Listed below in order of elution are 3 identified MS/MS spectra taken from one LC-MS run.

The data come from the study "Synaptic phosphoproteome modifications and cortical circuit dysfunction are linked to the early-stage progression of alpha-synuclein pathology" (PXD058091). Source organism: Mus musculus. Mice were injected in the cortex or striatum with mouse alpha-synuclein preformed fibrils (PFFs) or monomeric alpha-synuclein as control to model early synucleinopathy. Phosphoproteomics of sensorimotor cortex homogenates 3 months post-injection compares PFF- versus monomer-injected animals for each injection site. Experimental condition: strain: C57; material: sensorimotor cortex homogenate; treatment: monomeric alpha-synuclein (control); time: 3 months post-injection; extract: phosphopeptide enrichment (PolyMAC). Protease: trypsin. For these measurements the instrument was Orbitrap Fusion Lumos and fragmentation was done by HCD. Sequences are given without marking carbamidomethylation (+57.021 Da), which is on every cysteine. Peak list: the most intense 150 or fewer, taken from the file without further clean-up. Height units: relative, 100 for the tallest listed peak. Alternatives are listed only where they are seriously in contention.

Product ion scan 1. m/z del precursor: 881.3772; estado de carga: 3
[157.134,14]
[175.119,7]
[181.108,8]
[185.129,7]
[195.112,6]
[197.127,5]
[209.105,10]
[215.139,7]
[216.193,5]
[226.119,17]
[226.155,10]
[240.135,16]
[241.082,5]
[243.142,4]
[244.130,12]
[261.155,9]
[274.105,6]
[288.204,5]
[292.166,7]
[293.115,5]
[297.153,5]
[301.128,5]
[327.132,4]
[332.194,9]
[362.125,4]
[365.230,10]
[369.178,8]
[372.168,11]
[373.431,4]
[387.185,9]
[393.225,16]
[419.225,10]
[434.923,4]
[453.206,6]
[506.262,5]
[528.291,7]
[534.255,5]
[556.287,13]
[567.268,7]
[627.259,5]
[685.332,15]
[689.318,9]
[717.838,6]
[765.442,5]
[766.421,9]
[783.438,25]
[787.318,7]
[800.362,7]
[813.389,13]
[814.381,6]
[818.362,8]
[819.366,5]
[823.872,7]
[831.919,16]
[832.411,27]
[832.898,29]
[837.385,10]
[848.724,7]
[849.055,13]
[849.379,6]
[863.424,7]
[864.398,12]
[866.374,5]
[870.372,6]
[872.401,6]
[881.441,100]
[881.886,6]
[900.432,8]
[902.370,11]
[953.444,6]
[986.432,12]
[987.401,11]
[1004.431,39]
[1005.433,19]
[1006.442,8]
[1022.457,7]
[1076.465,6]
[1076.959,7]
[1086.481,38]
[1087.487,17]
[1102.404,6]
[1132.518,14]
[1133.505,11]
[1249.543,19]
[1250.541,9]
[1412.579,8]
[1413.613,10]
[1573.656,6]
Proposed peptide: AIAHYEQSADYYKGEES[Phospho]NSSANK
Est. probability: 95%
Monoisotopic mass: 2641.0970 Da
Precursor error: +4.8 ppm
Annotation:
261.16 y2
332.19 y3
419.23 y4
506.26 y5
1102.40 y10
185.13 b2
393.23 b4
556.29 b5
685.33 b6
813.39 b7
1086.48 b10
1249.54 b11
244.13 y2-NH3
689.32 y7-H3PO4
818.36 y8-H3PO4
1004.43 y10-H3PO4
1132.52 y11-H3PO4
866.37 y16-H3PO4^2
1076.47 y19-H3PO4^2
953.44 b9-H2O
157.13 a2
365.23 a4
528.29 a5
274.11 int(SAD)
372.17 int(AHY)
819.37 y8-H3PO4+i
1005.43 y10-H3PO4+i
1006.44 y10-H3PO4+2i
1076.96 y19-H3PO4^2+i
1087.49 b10+i
1250.54 b11+i

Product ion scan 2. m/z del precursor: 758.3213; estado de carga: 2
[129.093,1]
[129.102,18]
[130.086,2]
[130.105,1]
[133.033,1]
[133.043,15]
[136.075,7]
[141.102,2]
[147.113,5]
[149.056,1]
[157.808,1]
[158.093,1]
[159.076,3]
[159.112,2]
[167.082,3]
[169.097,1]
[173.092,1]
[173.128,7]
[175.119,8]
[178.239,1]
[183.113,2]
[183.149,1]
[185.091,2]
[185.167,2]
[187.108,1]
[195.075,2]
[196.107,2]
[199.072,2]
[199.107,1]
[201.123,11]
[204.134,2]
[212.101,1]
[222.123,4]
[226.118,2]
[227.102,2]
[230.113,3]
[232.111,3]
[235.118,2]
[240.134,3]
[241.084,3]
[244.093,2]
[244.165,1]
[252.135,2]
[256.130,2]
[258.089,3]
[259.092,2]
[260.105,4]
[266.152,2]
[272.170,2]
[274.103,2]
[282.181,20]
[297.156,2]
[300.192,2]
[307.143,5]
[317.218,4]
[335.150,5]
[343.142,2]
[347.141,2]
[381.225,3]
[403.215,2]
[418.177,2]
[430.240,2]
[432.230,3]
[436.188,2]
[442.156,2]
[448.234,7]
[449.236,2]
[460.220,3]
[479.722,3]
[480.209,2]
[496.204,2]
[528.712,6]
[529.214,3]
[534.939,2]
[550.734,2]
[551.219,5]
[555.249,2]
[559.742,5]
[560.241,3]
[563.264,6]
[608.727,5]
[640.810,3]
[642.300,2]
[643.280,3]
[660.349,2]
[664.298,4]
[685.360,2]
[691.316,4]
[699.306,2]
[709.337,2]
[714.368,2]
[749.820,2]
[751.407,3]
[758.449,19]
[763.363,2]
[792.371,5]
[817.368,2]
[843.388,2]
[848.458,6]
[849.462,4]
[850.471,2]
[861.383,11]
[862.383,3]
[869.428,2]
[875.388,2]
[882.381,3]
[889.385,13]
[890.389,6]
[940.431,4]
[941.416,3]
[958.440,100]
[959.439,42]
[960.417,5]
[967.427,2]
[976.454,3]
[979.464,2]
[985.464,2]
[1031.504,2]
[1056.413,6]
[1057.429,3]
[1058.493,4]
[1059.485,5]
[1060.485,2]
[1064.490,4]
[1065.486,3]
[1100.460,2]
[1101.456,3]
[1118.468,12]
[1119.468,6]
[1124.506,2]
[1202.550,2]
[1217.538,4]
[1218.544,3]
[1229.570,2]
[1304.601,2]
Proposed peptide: LSVCPS[Phospho]TQDICR
Est. probability: 98%
Monoisotopic mass: 1514.6259 Da
Precursor error: +1.4 ppm
From protein: E3 ubiquitin-protein ligase MARCHF1 (Marchf1, Q6NZQ8)
Location: 70-81
Taxon: Mus musculus
Annotation:
175.12 y1
335.15 y2
448.23 y3
563.26 y4
691.32 y5
792.37 y6
1056.41 y8
528.71 y8^2
608.73 y9^2
201.12 b2
300.19 b3
460.22 b4
158.09 y1-NH3
861.38 y7-H3PO4
958.44 y8-H3PO4
479.72 y8-H3PO4^2
1118.47 y9-H3PO4
559.74 y9-H3PO4^2
1217.54 y10-H3PO4
183.11 b2-H2O
282.18 b3-H2O
173.13 a2
432.23 a4
709.34 precursor-H3PO4^2
159.11 int(SV-CO)
169.10 int(SV-H2O)
187.11 int(SV)
212.10 int(TQ-H2O)
230.11 int(TQ)
232.11 int(VC-CO)
244.09 int(QD)
258.09 int(CP)
260.11 int(VC)
347.14 int(SVC)
133.04 imm(C(cam))
449.24 y3+i
529.21 y8^2+i
560.24 y9-H3PO4^2+i
862.38 y7-H3PO4+i
959.44 y8-H3PO4+i
1119.47 y9-H3PO4+i
1218.54 y10-H3PO4+i

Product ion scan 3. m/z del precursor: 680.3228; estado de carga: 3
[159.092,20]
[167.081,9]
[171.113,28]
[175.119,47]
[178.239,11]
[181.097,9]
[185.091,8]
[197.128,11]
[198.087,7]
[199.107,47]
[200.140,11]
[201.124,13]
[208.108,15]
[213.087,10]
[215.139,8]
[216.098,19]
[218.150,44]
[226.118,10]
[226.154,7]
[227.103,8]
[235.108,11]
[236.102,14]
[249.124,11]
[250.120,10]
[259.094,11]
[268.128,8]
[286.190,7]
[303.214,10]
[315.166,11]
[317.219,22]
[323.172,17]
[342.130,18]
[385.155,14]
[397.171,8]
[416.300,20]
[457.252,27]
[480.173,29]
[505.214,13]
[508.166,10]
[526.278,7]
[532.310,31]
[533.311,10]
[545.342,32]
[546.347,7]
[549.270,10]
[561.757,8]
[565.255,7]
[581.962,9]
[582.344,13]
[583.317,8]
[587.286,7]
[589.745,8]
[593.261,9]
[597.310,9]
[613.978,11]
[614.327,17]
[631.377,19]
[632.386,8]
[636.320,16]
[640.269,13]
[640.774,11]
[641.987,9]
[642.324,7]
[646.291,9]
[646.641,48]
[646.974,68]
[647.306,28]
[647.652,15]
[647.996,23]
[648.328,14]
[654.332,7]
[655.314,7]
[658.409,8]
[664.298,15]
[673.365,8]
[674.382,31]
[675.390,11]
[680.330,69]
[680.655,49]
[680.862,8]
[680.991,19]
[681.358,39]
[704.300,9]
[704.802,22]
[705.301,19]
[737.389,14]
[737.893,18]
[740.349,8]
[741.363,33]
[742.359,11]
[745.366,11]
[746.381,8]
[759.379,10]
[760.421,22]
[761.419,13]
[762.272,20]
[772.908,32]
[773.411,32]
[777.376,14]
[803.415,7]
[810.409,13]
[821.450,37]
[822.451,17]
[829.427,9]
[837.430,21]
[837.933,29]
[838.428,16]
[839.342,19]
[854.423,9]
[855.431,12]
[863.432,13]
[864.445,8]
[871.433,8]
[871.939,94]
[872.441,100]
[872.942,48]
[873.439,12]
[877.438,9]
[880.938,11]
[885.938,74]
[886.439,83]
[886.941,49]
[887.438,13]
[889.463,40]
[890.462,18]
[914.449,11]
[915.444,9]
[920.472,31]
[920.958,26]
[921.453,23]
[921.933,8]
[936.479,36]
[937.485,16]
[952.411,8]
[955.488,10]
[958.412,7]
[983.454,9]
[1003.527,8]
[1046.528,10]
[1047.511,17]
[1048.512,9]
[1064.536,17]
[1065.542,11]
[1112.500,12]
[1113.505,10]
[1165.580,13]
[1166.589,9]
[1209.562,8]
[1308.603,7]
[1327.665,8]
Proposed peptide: TPS[Phospho]EAERWLEEVSQVAK
Est. probability: 95%
Runners-up: T[Phospho]PSEAERWLEEVSQVAK (5%)
Monoisotopic mass: 2037.9409 Da
Precursor error: +2.8 ppm
From protein: Numb-like protein (Numbl, O08919)
Location: 409-425
Taxon: Mus musculus
Annotation (first sequence):
218.15 y2
317.22 y3
532.31 y5
631.38 y6
760.42 y7
889.46 y8
737.39 y12^2
772.91 y13^2
837.43 y14^2
646.64 y16^3
199.11 b2
640.27 b10^2
200.14 y2-H2O
201.12 y2-NH3
871.94 y15-H3PO4^2
920.47 y16-H3PO4^2
181.10 b2-H2O
268.13 b3-H3PO4
397.17 b4-H3PO4
171.11 a2
315.17 int(VSQ)
159.09 imm(W)
533.31 y5+i
632.39 y6+i
640.77 b10^2+i
646.97 y16^3+i
647.31 y16^3+2i
737.89 y12^2+i
761.42 y7+i
773.41 y13^2+i
837.93 y14^2+i
838.43 y14^2+2i
872.44 y15-H3PO4^2+i
872.94 y15-H3PO4^2+2i
873.44 y15-H3PO4^2+3i
890.46 y8+i